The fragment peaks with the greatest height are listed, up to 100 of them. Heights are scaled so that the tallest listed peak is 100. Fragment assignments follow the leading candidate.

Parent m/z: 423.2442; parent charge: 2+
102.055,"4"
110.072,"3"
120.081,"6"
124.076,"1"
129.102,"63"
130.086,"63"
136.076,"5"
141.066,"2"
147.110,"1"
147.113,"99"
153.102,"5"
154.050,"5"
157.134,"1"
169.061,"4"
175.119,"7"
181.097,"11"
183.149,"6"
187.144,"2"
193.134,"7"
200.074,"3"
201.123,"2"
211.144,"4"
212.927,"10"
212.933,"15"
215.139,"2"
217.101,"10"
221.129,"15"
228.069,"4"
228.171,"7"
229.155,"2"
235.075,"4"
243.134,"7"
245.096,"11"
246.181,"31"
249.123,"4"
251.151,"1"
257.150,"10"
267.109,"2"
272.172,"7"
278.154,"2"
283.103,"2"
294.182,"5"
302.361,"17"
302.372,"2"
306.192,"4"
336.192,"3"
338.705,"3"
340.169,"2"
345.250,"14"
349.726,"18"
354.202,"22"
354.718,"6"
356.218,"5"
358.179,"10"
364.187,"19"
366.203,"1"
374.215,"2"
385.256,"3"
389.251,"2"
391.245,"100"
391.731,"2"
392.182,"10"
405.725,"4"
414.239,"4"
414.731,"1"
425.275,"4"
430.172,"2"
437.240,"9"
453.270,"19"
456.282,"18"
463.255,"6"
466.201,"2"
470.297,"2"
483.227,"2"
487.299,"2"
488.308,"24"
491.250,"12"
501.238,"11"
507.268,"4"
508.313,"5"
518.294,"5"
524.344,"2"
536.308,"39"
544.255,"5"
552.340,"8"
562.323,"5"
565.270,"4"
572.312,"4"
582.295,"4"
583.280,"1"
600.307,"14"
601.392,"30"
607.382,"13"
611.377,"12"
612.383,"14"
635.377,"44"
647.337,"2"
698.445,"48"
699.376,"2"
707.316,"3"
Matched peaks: 147.113 (y1 +K), 246.181 (y2 +V), 345.250 (y3 +V), 488.308 (y4 +E[+14.0157]), 601.392 (y5 +I), 698.445 (y6 +P), 349.726 (y6^2+), 245.096 (b2 +M[+15.9949]P), 358.179 (b3 +I), 501.238 (b4 +E[+14.0157]), 600.307 (b5 +V), 699.376 (b6 +V), 129.102 (y1-H2O), 130.086 (y1-NH3), 228.171 (y2-H2O), 229.155 (y2-NH3), 470.297 (y4-H2O), 181.097 (b2-CH4SO), 294.182 (b3-CH4SO), 340.169 (b3-H2O), 437.240 (b4-CH4SO), 483.227 (b4-H2O), 536.308 (b5-CH4SO), 582.295 (b5-H2O), 635.377 (b6-CH4SO), 217.101 (a2), 572.312 (a5), 391.245 (precursor-CH4SO^2+), 414.239 (precursor-H2O^2+), 414.731 (precursor-NH3^2+), 336.192 (internal-PIE[+14.0157]-H2O), 354.202 (internal-PIE[+14.0157]), 356.218 (internal-IE[+14.0157]V), 453.270 (internal-PIE[+14.0157]V), 552.340 (internal-PIE[+14.0157]VV)
Best candidate: M[+15.9949]PIE[+14.0157]VVK - 0.90
Modified residues: oxidation on M1 and methylation on E4
Formula: C38H68N8O11S
Intensity explained: 68%

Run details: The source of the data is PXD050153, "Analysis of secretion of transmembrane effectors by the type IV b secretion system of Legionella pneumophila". The sample under study is from Legionella pneumophila. Proteins were cut into peptides with trypsin. Measured on Q Exactive (HCD).